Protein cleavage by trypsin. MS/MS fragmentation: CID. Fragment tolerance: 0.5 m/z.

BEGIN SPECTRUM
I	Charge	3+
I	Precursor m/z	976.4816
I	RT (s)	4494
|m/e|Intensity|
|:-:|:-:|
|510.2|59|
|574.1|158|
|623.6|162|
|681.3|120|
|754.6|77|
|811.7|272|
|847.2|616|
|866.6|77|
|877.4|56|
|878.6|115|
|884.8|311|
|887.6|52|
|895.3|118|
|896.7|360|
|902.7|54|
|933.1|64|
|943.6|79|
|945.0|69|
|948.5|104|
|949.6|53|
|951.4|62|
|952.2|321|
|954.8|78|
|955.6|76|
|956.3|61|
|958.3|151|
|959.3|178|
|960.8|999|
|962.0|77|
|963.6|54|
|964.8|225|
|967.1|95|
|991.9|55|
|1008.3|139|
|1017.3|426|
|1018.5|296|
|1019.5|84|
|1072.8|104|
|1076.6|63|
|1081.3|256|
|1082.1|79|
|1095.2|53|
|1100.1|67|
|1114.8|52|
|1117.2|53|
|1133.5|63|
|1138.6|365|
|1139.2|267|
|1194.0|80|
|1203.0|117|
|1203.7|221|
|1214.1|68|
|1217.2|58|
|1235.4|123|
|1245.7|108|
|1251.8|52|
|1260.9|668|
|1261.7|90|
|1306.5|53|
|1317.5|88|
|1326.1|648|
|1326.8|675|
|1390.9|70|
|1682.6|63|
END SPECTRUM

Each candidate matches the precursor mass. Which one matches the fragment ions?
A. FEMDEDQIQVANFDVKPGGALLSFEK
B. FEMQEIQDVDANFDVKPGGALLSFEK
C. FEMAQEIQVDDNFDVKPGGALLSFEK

A: FEMDEDQIQVANFDVKPGGALLSFEK. Per candidate, the matched b and y ions number 25 for A, 17 for B and 16 for C.

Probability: 0.99
Marked peaks: 510.2 y4, 1018.5 y10, 574.1 y11^2+, 1245.7 y12, 623.6 y12^2+, 681.3 y13^2+, 754.6 y14^2+, 811.7 y15^2+, 847.2 y16^2+, 896.7 y17^2+, 960.8 y18^2+, 1017.3 y19^2+, 1081.3 y20^2+, 1138.6 y21^2+, 1203.0 y22^2+, 1260.9 y23^2+, 1326.1 y24^2+, 884.8 y24^3+, 1390.9 y25^2+, 895.3 b7, 1008.3 b8, 1235.4 b10, 1306.5 b11, 1682.6 b14, 1326.8 b24^2+, 887.6 y17-H2O^2+, 1019.5 y10 isotope